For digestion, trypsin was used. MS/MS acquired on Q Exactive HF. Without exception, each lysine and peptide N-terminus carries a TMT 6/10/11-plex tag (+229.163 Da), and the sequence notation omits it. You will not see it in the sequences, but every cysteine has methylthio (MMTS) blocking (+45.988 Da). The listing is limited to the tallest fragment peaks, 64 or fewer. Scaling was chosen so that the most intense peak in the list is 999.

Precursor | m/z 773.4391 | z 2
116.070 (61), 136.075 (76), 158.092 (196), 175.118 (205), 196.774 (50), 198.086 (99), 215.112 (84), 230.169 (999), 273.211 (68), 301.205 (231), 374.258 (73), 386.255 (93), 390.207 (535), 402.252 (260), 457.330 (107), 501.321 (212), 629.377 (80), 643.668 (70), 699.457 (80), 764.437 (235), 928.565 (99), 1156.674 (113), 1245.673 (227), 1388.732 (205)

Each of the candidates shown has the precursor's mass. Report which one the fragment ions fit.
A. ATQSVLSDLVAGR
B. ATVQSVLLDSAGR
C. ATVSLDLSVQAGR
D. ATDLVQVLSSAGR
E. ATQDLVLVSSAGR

Answer: B (ATVQSVLLDSAGR).

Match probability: 99%
Fragment annotation:
mz,ion
175.12,y1
390.21,y4
1245.67,y12
301.21,b1
402.25,b2
501.32,b3
629.38,b4
928.57,b7
1156.67,b9
158.09,y1-NH3
215.11,y2-NH3
273.21,a1
374.26,a2
764.44,precursor-H2O++
230.17,whole tag